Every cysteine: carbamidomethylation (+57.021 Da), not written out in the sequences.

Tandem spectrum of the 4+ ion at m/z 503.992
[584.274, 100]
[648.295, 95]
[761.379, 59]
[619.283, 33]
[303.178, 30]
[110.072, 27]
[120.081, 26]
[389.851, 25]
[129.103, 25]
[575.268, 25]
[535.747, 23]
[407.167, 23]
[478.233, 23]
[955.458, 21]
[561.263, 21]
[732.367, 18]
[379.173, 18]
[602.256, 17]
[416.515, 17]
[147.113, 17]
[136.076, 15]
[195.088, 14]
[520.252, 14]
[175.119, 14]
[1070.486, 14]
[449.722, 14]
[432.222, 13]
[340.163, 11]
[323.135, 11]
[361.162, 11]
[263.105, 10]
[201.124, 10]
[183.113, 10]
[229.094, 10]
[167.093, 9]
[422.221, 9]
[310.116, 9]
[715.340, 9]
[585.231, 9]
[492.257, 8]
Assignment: NNKFDLNPDGHLSEEQR
Reliability: confident, 99%
PTMs: none; Formula: C84H129N27O31; Calculated monoisotopic mass: 2011.9348 Da; Explained intensity: 84%; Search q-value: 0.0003; Stretches of unproven order: K3-D5
Peak identities: 175.119 [y1]; 303.178 [y2]; 432.222 [y3]; 561.263 [y4]; 648.295 [y5]; 761.379 [y6]; 449.722 [y7^2]; 955.458 [y8]; 478.233 [y8^2]; 1070.486 [y9]; 535.747 [y9^2]; 584.274 [y10^2]; 389.851 [y10^3]; 229.094 [b2]; 619.283 [b5]; 732.367 [b6]; 575.268 [y10-H2O^2]; 340.163 [b3-NH3]; 602.256 [b5-NH3]; 715.340 [b6-NH3]; 167.093 [int GH-CO]; 183.113 [int LS-H2O]; 195.088 [int GH]; 201.124 [int LS]; 263.105 [int FD]; 310.116 [int DGH]; 407.167 [int PDGH]; 520.252 [int PDGHL]; 110.072 [Imm-H]; 120.081 [Imm-F]

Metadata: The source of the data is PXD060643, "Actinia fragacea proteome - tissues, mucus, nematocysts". The sample was taken from Actinia fragacea. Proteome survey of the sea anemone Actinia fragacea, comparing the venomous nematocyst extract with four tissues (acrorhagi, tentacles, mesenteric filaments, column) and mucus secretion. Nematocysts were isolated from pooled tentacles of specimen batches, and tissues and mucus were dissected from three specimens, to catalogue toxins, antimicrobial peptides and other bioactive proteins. The protein sample was treated with trypsin for digestion. Instrument: Q Exactive HF (fragmentation by HCD).